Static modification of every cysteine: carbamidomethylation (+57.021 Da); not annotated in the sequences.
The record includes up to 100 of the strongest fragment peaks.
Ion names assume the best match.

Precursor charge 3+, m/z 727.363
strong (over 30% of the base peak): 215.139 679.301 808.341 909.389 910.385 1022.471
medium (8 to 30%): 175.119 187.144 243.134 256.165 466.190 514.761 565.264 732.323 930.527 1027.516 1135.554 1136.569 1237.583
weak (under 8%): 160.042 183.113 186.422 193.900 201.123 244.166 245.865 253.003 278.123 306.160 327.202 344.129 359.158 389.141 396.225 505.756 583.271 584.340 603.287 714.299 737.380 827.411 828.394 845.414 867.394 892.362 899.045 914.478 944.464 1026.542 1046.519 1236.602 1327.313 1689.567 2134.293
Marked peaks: 175.119 [y1], 306.160 [y2], 466.190 [y3], 565.264 [y4], 679.301 [y5], 808.341 [y6], 909.389 [y7], 1022.471 [y8], 1135.554 [y9], 1236.602 [y10], 243.134 [b2], 732.323 [b7], 845.414 [b8], 944.464 [b9], 892.362 [y7-NH3], 583.271 [b6-H2O], 714.299 [b7-H2O], 827.411 [b8-H2O], 1027.516 [b10-H2O], 215.139 [a2], 183.113 [int(VT-H2O)], 201.123 [int(VT)], 359.158 [int(TAAD)]
Proposed sequence: LETAADMIVTILTENVCMR
Confidence: almost certain
PTMs: only the fixed ones
Chemical formula: C91H158N24O31S3
Backbone bonds with an ion: 13 of 18
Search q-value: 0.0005
Protein match: Uncharacterized protein (NEMVEDRAFT_v1g238452, A7RI49)
Location: 252-270
Precursor neutral mass: 2179.067 Da
Order not shown by the fragments: L1-E2, T3-M7

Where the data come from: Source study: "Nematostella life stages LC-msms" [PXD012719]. In terms of species, the sample is from Nematostella vectensis. The enzyme used for digestion was trypsin. Spectra from Q Exactive. Processing: isotope clusters collapsed and converted to charge 1; other peaks left as measured.